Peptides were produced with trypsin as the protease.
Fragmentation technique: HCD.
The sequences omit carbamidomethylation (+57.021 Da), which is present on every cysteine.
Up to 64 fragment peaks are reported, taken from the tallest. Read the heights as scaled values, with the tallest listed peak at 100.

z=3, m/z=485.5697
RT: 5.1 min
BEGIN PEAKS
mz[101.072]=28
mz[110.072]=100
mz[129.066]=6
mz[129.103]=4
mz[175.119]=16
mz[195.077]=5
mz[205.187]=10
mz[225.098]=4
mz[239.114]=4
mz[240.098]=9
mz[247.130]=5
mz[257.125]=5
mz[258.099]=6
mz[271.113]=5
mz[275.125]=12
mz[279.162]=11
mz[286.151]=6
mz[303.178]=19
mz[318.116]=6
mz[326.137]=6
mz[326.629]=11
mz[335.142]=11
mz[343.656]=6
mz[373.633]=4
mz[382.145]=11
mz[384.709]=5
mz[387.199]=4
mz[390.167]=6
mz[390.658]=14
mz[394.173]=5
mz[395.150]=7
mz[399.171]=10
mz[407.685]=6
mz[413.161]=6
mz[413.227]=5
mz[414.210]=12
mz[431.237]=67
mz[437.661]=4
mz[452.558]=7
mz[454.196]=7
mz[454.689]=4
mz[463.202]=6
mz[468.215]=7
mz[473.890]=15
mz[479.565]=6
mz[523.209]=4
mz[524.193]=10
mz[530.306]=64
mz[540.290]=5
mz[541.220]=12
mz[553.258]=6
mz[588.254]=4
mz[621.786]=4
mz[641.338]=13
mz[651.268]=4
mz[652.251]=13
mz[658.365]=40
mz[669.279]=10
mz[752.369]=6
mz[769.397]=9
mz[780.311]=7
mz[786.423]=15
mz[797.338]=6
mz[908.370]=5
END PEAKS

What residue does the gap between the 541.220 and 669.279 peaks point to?
Spacing 128.059 -> glutamine (Q), residue mass 128.059.

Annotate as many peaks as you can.
a1+ (101.072), Imm-H (110.072), y1+ (175.119), internal QQ (257.125), b4++ (271.113), y2-NH3+ (286.151), y2+ (303.178), b5-H2O++ (326.137), b5-NH3++ (326.629), b5++ (335.142), b6-H2O++ (390.167), b6-NH3++ (390.658), b3-H2O+ (395.150), b6++ (399.171), b3+ (413.161), y3-H2O+ (413.227), y3-NH3+ (414.210), y3+ (431.237), b7-H2O++ (454.196), b7-NH3++ (454.689), b7++ (463.202), parent-H2O+++ (479.565), b4-H2O+ (523.209), b4-NH3+ (524.193), y4+ (530.306), b4+ (541.220), y5-NH3+ (641.338), b5-H2O+ (651.268), b5-NH3+ (652.251), y5+ (658.365), b5+ (669.279), y6-NH3+ (769.397), b6-NH3+ (780.311), y6+ (786.423), b6+ (797.338), b7-NH3+ (908.370)

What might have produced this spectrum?
QM(+15.99)HQQQQVQQR (0.99)

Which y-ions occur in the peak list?
y1, y2, y3, y4, y5 and y6.

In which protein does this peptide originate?
Nuclear receptor coactivator 2 (NCOA2, Q15596), residues 1251 to 1261.